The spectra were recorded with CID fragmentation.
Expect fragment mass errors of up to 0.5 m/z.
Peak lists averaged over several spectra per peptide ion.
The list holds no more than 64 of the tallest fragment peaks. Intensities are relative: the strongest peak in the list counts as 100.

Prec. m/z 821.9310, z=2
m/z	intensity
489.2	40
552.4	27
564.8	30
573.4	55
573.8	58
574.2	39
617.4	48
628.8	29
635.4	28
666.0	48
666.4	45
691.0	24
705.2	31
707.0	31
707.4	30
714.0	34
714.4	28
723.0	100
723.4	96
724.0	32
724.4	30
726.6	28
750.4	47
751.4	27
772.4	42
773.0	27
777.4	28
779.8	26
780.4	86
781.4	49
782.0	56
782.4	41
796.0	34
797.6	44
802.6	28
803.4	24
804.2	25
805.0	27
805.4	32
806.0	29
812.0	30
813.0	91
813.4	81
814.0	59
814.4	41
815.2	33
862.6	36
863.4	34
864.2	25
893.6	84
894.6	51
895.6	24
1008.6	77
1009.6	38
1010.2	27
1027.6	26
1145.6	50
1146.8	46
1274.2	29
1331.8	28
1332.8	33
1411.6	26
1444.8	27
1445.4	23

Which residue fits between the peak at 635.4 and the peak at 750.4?
Spacing 115.0 -> aspartate (D), residue mass 115.0.

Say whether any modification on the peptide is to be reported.
The answer is no.

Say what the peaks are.
489.2 -> y4; 573.4 -> y9 2+; 617.4 -> y5; 628.8 -> y10-H2O 2+; 635.4 -> b6; 666.4 -> y11 2+; 723.0 -> y12 2+; 750.4 -> b7; 751.4 -> b7 isotope; 772.4 -> y13 2+; 780.4 -> y6; 781.4 -> y6 isotope; 813.0 -> parent-H2O 2+; 893.6 -> y7; 894.6 -> y7 isotope; 1008.6 -> y8; 1009.6 -> y8 isotope; 1145.6 -> y9; 1331.8 -> y11; 1411.6 -> b12; 1444.8 -> y12

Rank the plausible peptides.
VVLGEHDIYKQEGR
Probability: 99%
Not ruled out: -

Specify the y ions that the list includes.
y4, y5, y6, y7, y8, y9, y11, y12 and y13.

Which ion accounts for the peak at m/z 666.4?
m/z 666.4, ion y11 2+, the last 11 residues (GEHDIYKQEGR), charge 2+.

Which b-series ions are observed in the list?
b6, b7 and b12.